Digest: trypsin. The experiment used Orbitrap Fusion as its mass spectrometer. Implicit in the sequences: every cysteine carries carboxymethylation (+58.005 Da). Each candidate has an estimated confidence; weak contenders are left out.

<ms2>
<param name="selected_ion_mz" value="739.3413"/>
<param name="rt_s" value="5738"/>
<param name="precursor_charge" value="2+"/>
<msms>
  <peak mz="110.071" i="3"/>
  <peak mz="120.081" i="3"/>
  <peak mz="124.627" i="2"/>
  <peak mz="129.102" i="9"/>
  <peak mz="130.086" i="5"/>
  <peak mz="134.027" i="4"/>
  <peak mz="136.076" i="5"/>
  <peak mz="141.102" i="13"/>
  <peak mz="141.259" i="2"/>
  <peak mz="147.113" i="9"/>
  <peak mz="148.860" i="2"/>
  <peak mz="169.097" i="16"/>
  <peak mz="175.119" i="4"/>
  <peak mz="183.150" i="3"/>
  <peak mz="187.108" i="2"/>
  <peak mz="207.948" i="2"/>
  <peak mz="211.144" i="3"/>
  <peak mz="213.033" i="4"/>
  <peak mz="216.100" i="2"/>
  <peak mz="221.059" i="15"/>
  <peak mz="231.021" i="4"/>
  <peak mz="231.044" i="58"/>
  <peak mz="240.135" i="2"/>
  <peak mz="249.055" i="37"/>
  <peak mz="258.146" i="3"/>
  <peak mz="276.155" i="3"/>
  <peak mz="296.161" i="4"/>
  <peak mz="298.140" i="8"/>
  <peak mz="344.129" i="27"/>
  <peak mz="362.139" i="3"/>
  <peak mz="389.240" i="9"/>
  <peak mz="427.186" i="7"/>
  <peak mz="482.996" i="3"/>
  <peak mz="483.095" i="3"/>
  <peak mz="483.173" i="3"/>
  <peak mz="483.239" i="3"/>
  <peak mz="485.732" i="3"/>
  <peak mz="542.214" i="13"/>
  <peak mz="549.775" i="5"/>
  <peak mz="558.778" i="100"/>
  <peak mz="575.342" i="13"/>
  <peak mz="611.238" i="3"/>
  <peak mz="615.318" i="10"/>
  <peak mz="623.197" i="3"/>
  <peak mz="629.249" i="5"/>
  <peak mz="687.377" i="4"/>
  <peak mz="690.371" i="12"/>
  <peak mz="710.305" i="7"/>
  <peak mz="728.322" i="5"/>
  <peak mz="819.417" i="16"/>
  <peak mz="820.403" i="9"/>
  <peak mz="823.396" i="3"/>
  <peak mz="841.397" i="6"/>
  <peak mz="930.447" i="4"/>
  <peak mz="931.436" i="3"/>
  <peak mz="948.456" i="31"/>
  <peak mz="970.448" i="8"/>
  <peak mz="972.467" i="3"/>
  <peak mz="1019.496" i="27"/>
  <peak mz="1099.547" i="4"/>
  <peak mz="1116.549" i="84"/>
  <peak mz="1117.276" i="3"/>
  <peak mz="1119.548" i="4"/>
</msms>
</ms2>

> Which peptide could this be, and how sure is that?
{"CSLPAEEDSVLEK": "99%"}

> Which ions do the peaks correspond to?
147.113 [y1], 276.155 [y2], 389.240 [y3], 575.342 [y5], 690.371 [y6], 819.417 [y7], 948.456 [y8], 1019.496 [y9], 1116.549 [y10], 558.778 [y10 2+], 615.318 [y11 2+], 249.055 [b2], 362.139 [b3], 129.102 [y1-H2O], 130.086 [y1-NH3], 258.146 [y2-H2O], 930.447 [y8-H2O], 931.436 [y8-NH3], 549.775 [y10-H2O 2+], 231.044 [b2-H2O], 344.129 [b3-H2O], 134.027 [a1], 221.059 [a2], 141.102 [internal PA-CO], 169.097 [internal PA], 183.150 [internal LP-CO], 187.108 [internal SV], 211.144 [internal LP], 298.140 [internal PAE], 427.186 [internal PAEE], 542.214 [internal PAEED]

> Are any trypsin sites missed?
Missed sites: 0.